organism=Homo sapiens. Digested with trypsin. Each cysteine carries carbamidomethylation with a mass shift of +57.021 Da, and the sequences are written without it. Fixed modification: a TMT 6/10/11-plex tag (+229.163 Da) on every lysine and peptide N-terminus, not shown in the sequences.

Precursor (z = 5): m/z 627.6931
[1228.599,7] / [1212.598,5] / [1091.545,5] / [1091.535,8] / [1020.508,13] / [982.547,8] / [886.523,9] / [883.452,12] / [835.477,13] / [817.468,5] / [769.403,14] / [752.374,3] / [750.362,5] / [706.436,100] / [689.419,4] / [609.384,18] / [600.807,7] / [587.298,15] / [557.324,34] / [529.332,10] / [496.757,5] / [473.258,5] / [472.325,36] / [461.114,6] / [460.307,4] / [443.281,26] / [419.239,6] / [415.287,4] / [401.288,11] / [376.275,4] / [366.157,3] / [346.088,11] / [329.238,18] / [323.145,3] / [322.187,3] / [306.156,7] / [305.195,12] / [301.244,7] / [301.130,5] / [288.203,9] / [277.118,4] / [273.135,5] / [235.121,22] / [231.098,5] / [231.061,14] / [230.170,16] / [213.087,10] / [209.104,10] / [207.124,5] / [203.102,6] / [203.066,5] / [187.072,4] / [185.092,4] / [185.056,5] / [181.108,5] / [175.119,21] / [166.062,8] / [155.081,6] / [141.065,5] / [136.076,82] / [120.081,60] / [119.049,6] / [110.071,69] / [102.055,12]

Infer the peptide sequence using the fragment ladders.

Taking the precursor at m/z 627.6931 with its charge of 5+, we get a neutral mass of 3133.429 Da.

y ladder, read from the C-terminal end, beginning with water plus a proton (19.018):
y1 175.119: +156.101 = R
y2 288.203: +113.084 = L/I
y3 401.288: +113.085 = L/I
y4 472.325: +71.037 = A
y5 609.384: +137.059 = H
y6 706.436: +97.052 = P
y7 835.477: +129.041 = E
y8 982.547: +147.070 = F
y10 1212.598: +230.051 = possibly D + D
The last y ion falls 1921.84 short of MH+, which corresponds to an unassigned stretch

b series from the N-terminal end, starting value H+ (1.007):
b1 329.238: +328.231 = V with the terminal +229.16
b2 443.281: +114.043 = N
b3 557.324: +114.043 = N
b5 769.403: +212.079 = a gap that could be D + P
b6 883.452: +114.049 = N
b7 1020.508: +137.056 = H
b8 1091.545: +71.037 = A
b9 1228.599: +137.054 = H

Given the precursor mass, the b ion at 1228.599 and the y ion at 1212.598 break bonds that are 694.25 apart: an unassigned stretch

Combined: VNN{212.079}NHAH{694.25}{230.051}FEPHALLR. These steps give only the mass of each gap. L is written for L/I.

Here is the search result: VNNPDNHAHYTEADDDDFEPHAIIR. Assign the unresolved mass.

The gap of 212.079 is PD, calculated 212.080.
The gap of 694.25 is YTEADD, calculated 694.245.
The gap of 230.051 is DD, calculated 230.054.
The whole peptide comes to 3133.433 Da, against 3133.429 measured.

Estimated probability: 99%
Marked peaks:
102.055  imm. E
110.071  imm. H
120.081  imm. F
136.076  imm. Y
175.119  y1
181.108  int(HA-28)
185.092  int(PD-28)
187.072  int(AD)
203.066  int(DD-28)
203.102  int(TE-28)
207.124  int(PH-28)
209.104  int(HA)
213.087  int(PD)
230.170  whole tag
231.061  int(DD)
231.098  int(TE)
235.121  int(PH)
273.135  int(HY-28)
277.118  int(FE)
288.203  y2
301.130  int(HY)
301.244  a1
305.195  y5(2+)
306.156  int(PHA)
322.187  int(HAI)
323.145  int(NHA)
329.238  b1
346.088  int(DDD)
401.288  y3
415.287  a2
419.239  int(PHAI)
443.281  b2
461.114  int(DDDD)
472.325  y4
529.332  a3
557.324  b3
609.384  y5
706.436  y6
752.374  b5-17
769.403  b5
817.468  y7-18
835.477  y7
883.452  b6
982.547  y8
1020.508  b7
1091.545  b8
1212.598  y10
1228.599  b9